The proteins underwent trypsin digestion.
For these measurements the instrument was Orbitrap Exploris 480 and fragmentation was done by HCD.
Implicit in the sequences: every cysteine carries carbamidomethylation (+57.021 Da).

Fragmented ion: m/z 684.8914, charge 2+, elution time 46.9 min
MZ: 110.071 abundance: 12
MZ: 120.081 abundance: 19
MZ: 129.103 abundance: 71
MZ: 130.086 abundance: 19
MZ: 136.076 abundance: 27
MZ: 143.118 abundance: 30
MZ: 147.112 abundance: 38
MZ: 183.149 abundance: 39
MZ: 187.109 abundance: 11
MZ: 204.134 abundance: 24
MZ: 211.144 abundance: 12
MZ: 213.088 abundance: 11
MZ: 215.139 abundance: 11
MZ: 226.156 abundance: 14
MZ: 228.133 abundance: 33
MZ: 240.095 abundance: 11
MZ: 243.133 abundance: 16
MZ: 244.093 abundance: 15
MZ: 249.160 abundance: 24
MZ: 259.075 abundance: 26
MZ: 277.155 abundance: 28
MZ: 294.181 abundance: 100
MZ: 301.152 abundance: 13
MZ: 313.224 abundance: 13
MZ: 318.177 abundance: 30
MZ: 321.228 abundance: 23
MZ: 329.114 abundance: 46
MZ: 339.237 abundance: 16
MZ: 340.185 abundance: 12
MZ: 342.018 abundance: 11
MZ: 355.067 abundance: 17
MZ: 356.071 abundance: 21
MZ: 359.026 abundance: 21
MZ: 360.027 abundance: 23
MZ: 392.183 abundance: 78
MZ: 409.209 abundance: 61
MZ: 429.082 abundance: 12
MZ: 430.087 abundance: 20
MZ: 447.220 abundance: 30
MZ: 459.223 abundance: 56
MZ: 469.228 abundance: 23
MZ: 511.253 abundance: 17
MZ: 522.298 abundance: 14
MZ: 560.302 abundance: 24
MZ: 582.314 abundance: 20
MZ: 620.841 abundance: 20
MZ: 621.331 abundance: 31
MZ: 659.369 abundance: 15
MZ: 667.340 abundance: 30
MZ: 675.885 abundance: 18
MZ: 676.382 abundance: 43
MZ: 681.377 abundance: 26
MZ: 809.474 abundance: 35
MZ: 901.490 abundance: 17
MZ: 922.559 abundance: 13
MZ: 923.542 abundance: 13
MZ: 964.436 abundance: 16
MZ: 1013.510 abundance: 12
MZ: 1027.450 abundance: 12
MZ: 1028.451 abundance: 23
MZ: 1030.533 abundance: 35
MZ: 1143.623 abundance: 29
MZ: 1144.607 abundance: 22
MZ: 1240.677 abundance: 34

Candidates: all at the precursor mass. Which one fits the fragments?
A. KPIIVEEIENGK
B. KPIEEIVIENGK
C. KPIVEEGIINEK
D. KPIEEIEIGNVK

B; KPIEEIVIENGK. Ion types: b and y; matched: 13 for A, 15 for B, 7 for C and 9 for D.

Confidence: confident, 99%
Peak assignments: 129.103 is y1-H2O+, 130.086 is y1-NH3+, 147.112 is y1+, 187.109 is y2-NH3+, 204.134 is y2+, 226.156 is b2+, 301.152 is y3-NH3+, 318.177 is y3+, 321.228 is b3-H2O+, 339.237 is b3+, 340.185 is internal PIE, 447.220 is y4+, 469.228 is internal PIEE, 560.302 is y5+, 582.314 is internal PIEEI, 620.841 is y11++, 659.369 is y6+, 675.885 is precursor-H2O++, 676.382 is precursor-NH3++, 681.377 is internal PIEEIV, 809.474 is b7+, 901.490 is y8+, 922.559 is b8+, 1013.510 is y9-NH3+, 1030.533 is y9+, 1143.623 is y10+, 1240.677 is y11+